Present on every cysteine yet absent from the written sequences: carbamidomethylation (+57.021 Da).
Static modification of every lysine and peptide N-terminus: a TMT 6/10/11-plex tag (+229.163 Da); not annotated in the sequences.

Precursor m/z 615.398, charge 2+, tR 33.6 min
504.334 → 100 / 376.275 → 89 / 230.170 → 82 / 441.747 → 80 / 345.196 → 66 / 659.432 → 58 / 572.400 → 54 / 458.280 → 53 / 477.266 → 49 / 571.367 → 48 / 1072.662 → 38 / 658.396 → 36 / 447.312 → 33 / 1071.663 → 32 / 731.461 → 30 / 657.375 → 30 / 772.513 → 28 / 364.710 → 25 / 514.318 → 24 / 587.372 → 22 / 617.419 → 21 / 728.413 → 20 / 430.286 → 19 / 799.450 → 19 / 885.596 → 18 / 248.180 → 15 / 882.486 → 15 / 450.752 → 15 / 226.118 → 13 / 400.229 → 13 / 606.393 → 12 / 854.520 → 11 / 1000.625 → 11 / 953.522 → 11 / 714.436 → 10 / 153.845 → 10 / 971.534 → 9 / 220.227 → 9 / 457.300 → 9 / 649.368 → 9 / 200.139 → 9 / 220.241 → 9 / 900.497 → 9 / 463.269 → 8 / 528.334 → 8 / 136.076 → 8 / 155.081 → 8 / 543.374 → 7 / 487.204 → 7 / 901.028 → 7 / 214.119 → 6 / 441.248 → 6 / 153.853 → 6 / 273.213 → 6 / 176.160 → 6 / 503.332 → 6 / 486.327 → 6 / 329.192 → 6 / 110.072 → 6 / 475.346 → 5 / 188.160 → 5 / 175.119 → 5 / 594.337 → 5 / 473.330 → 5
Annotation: 376.275: y1 | 230.170: cleaved tag | 345.196: b1 | 659.432: y4 | 572.400: y3 | 458.280: b2 | 571.367: b3 | 658.396: b4 | 772.513: y5 | 430.286: a2 | 885.596: y6 | 606.393: prec-H2O++ | 854.520: b6 | 543.374: a3 | 475.346: y2
ID: DIISPVK, very strong, 99%
Formula: C51[13C]8H102N10[15N]2O15
Theoretical neutral mass: 1228.7797 Da
Intensity explained: 42%
Bond coverage: 6 of 6
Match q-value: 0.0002
Protein's organism: Oceanidesulfovibrio marinus
Stretches of unproven order: none

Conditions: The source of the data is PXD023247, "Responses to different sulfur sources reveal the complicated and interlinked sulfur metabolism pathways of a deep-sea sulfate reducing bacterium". Source species: Oceanidesulfovibrio marinus. The sample: run type: fraction series; strain: CS1; material: cells. The proteins underwent trypsin digestion. The peptide ions were fragmented by HCD; the mass spectrometer was Q Exactive Plus.